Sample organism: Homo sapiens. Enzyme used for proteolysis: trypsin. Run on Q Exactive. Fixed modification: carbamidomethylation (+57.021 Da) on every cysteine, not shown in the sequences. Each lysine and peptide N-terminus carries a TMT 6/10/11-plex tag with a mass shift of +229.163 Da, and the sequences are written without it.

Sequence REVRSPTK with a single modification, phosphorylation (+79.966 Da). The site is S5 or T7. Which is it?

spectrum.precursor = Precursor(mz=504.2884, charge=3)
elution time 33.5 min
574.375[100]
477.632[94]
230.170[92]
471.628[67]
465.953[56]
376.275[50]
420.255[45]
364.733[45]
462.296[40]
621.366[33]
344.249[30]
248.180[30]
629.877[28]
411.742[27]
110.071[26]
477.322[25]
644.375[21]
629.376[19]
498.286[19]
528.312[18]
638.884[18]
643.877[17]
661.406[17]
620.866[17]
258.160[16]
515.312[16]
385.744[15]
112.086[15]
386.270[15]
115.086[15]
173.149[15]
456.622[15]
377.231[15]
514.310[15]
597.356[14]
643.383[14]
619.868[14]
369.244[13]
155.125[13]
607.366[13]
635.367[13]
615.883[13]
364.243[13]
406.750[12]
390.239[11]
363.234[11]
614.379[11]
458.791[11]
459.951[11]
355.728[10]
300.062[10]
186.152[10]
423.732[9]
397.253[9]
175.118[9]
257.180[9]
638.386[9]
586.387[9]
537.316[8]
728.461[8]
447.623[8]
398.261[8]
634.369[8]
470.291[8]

ion(s): y2 at 477.322 and y3 at 574.375 | fits: S5 | does not fit: T7. Site = S5; peptide = REVRS[Phospho]PTK.

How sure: 99%
Fragment assignments: 112.09 = immonium R-NH3 | 230.17 = whole tag | 258.16 = b2(2+) | 376.28 = y1 | 377.23 = b4-NH3(2+) | 385.74 = b4(2+) | 386.27 = b1 | 420.26 = b5-H3PO4(2+) | 471.63 = precursor-H3PO4(3+) | 477.32 = y2 | 498.29 = precursor-H2O(3+) | 514.31 = y7-H3PO4(2+) | 515.31 = b2 | 574.38 = y3 | 586.39 = a3 | 597.36 = b3-NH3 | 614.38 = b3